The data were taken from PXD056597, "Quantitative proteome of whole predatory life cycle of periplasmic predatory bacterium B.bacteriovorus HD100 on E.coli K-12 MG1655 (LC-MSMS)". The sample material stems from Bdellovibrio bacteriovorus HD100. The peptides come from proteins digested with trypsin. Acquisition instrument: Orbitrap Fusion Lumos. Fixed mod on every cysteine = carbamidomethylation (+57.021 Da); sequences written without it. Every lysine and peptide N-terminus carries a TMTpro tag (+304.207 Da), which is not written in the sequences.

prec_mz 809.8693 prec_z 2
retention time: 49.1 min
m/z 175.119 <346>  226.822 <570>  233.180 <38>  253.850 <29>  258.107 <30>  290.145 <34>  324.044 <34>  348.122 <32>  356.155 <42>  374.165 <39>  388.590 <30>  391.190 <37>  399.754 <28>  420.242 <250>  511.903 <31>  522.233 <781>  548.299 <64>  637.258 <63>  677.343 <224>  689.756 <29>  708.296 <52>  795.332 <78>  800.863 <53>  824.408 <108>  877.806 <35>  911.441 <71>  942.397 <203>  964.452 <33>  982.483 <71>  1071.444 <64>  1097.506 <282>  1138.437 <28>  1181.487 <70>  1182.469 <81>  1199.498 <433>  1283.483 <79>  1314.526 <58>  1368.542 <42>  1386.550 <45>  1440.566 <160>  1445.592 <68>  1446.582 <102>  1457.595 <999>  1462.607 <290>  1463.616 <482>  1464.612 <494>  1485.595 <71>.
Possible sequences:
#1 DQEFSADMTDR | 99%
Monoisotopic mass: 1617.7265 Da | Error: -1.5 ppm | Backbone bonds with an ion: 10 of 10 | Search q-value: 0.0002 | Source protein: Aminopeptidase N (pepN, Q6MK88) | Residues: 325-335 | Taxon: Bdellovibrio bacteriovorus | Neutral mass: 1617.724 Da | Residues the ladder does not order: none
Assignments:
522.233	y4
1199.498	y10
175.119	y1
1097.506	b7
420.242	b1
677.343	b3
942.397	y8
824.408	b4
1182.469	y10-NH3
795.332	y7
911.441	b5
982.483	b6
1181.487	y10-H2O
548.299	b2
1071.444	y9
637.258	y5
800.863	parent-H2O(2+)
708.296	y6
374.165	y3-NH3
391.190	y3
290.145	y2
348.122	internal DMT
258.107	internal QE